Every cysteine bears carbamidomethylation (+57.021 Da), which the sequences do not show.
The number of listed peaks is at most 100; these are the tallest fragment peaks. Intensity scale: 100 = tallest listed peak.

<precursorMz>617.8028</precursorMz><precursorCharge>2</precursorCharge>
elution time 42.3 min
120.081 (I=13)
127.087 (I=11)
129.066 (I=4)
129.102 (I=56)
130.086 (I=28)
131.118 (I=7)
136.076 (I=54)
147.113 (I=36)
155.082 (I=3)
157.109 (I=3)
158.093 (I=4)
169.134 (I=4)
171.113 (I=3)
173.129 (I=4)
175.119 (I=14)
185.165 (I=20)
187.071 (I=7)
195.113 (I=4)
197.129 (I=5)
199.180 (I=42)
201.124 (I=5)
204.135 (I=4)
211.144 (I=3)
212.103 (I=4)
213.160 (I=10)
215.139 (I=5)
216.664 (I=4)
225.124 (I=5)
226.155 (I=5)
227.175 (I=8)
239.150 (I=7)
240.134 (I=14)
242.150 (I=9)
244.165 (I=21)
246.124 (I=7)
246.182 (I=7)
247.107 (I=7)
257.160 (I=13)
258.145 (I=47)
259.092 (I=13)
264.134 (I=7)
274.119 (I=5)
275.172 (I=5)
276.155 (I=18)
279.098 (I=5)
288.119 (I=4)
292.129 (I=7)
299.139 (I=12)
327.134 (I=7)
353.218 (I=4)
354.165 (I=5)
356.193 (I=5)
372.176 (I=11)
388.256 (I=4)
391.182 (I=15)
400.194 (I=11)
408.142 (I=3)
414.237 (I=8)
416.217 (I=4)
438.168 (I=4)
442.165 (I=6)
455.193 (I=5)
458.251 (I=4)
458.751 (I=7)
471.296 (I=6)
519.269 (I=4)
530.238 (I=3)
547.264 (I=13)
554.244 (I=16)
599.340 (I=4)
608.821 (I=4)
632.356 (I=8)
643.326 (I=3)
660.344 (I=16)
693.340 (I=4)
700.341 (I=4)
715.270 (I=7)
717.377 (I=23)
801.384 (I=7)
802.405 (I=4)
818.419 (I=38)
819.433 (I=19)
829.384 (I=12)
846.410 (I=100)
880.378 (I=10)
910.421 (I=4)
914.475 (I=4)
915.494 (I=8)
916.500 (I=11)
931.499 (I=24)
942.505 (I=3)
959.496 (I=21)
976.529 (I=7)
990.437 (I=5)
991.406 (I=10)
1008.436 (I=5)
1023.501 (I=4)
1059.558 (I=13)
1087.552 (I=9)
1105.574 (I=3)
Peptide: LIQYYYDEK [0.99]
Theoretical neutral mass: 1233.5918 Da
Share of listed intensity explained: 31%
Cleavages seen: 6 of 8
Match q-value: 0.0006
Protein: Apolipoprotein F (Apof, Q91V80)
Protein positions: 246-254
Protein's organism: Mus musculus
Neutral mass: 1233.591 Da
Residues the ladder does not order: none
Peak identities:
| m/z | ion |
|---|---|
| 147.113 | y1+ +K |
| 276.155 | y2+ +E |
| 391.182 | y3+ +D |
| 554.244 | y4+ +Y |
| 880.378 | y6+ +YY |
| 1008.436 | y7+ +Q |
| 227.175 | b2+ +LI |
| 129.102 | y1-H2O+ |
| 130.086 | y1-NH3+ |
| 258.145 | y2-H2O+ |
| 991.406 | y7-NH3+ |
| 199.180 | a2+ |
| 408.142 | internal-YDE |
| 455.193 | internal-QYY |
| 136.076 | Y immonium |
Looks chimeric with: RNEFLGELQK [z=2] - y2+ 275.172, y3+ 388.256, b3+ 400.194, b4+ 547.264, b5+ 660.344, b7+ 846.410, b8+ 959.496, b9+ 1087.552

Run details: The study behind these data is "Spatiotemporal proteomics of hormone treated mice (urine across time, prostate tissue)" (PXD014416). The sample is from Mus musculus. Sample details: material: prostate; treatment: untreated; time: 8 weeks. Cleaved with trypsin. Peptides were fragmented with HCD and the spectra were recorded on Q Exactive.